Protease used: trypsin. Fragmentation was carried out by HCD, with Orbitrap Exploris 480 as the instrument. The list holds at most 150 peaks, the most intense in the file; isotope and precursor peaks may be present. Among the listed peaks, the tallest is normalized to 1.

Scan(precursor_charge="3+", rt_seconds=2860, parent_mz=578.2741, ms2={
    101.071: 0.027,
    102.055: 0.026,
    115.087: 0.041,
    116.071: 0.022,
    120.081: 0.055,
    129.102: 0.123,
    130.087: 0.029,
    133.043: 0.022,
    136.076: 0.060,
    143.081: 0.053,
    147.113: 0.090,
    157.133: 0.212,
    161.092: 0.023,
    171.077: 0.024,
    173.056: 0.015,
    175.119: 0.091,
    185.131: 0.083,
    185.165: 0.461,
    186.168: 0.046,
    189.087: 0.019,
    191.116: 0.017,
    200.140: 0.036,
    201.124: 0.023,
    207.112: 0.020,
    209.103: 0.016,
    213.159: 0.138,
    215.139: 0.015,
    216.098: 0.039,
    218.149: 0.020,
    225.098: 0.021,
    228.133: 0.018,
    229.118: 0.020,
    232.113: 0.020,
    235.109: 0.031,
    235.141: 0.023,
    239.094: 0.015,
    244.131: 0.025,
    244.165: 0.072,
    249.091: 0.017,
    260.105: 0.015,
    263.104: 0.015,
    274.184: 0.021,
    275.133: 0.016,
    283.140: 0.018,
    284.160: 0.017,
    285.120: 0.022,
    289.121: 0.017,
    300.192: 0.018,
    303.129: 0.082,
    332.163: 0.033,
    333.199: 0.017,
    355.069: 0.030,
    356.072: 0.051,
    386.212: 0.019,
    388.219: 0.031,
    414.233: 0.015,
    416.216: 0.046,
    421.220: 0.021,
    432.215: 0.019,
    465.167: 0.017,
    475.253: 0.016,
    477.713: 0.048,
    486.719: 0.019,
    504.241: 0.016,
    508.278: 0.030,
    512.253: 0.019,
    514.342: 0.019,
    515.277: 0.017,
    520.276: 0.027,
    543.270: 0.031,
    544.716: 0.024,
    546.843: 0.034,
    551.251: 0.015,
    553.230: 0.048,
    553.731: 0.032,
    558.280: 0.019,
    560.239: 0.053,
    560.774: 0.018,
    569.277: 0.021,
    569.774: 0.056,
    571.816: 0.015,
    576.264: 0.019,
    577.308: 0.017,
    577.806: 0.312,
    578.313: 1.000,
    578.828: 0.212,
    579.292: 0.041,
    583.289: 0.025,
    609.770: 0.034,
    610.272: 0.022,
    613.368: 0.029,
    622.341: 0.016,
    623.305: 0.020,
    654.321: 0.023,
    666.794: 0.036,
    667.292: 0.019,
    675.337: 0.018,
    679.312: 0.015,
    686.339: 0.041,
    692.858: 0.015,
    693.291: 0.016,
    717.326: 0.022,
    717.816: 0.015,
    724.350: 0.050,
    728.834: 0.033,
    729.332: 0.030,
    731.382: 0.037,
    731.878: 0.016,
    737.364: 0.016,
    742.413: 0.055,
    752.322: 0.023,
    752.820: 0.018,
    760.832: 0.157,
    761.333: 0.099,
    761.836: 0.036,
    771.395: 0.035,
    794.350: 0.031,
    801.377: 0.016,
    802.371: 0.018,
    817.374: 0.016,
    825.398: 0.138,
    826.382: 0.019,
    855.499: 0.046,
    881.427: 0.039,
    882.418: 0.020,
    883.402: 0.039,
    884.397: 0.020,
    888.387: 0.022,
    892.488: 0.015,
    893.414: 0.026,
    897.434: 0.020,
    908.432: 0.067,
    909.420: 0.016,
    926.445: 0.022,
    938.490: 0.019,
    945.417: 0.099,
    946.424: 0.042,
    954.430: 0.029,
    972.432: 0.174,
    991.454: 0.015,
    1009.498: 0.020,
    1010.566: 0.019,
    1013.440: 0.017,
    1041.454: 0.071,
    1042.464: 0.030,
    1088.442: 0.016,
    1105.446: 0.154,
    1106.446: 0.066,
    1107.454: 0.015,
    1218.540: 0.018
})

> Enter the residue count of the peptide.
A total of 15 residues.

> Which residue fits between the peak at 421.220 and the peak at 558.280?
The gap amounts to 137.060; the matching residue is histidine (H) at residue mass 137.059.

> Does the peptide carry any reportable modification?
Yes, list carbamidomethylation on C7 and oxidation on M13.

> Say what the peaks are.
a2 185.17, y13(2+) 760.83, y9 1105.45, b2 213.16, y13(2+) M+1 761.33, y8 945.42, y1 175.12, internal-STN 303.13, y9-CH4SO 1041.45, y9 M+1 1106.45, y9(2+) 553.23, a2 M+1 186.17, internal-ISTN 416.22, y8 M+1 946.42, y5 686.34, y8-CH4SO 881.43, y11(2+) 666.79, y13(2+) M+2 761.84, y10(2+) 609.77, y13-CH4SO(2+) 728.83, y9(2+) M+1 553.73, y9-CH4SO M+1 1042.46, y13-CH4SO(2+) M+1 729.33, immonium Q 101.07, y9-NH3(2+) 544.72, y13-NH3(2+) 752.32, y7 888.39, y10(2+) M+1 610.27, y12(2+) 717.33, immonium C(cam) 133.04, internal-STN-H2O 285.12, y3 421.22, y2 274.18, y11(2+) M+1 667.29, y4 558.28, y13-NH3(2+) M+1 752.82, b3 300.19, y10 1218.54, b5 515.28, y9-NH3 1088.44, y5-CH4SO 622.34, y6-CH4SO 737.36, y14(2+) 817.37, y6 801.38, y9 M+2 1107.45

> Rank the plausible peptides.
VISTNIC[Carbamidomethyl]GSDQHM[Oxidation]VR (confident, 99%)
Probable co-eluting peptide: AIM[Oxidation]TTDTYPK [z=2] - y1 147.11, y2 244.17, b3 332.16, y4 508.28, y5 623.31, y6 724.35, y7 825.40, y8 972.43